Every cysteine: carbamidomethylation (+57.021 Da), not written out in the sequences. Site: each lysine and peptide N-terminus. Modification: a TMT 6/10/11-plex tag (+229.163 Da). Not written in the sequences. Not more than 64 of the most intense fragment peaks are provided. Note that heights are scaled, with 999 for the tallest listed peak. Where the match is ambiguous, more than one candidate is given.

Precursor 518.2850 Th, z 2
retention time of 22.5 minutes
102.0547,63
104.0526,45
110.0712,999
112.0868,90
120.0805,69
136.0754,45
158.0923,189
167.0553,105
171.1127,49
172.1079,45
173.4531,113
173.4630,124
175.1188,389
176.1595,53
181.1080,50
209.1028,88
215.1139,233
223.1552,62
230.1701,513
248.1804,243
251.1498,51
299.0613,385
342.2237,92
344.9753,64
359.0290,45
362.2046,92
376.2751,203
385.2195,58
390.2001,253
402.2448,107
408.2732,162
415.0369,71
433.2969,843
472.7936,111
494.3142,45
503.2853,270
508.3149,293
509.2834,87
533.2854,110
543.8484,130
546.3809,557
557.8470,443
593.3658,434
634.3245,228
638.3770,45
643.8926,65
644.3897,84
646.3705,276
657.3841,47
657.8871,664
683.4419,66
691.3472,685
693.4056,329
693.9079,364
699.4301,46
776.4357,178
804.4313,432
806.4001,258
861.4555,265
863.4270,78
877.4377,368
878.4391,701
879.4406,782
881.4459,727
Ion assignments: 104.0526 immonium M, 112.0868 immonium R-NH3, 158.0923 y1-NH3, 175.1188 y1, 215.1139 y2-NH3, 230.1701 cleaved tag, 362.2046 a1, 385.2195 y4-NH3, 390.2001 b1, 402.2448 y4, 503.2853 b2, 509.2834 parent-H2O^2, 533.2854 y5, 634.3245 b3, 646.3705 y6, 691.3472 b4, 776.4357 a5, 804.4313 b5, 861.4555 b6
Top candidate: CLMGLGR (0.99)
PTMs: only the fixed ones
Theoretical neutral mass: 1034.5568 Da
Precursor mass error: -1.3 ppm
Matched intensity: 30%
Bond coverage: 6 of 6
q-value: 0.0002
Protein: Beta-defensin 129 (DEFB129, Q9H1M3)
Protein's organism: Homo sapiens
Neutral mass: 1034.555 Da
Stretches of unproven order: none

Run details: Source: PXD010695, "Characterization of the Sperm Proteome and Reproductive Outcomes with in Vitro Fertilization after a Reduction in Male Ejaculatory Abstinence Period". Organism of origin: Homo sapiens. Conditions of this sample: material: sperm from semen; clinical group: normal. The digest was prepared with trypsin. Spectra were recorded on Orbitrap Fusion using HCD fragmentation.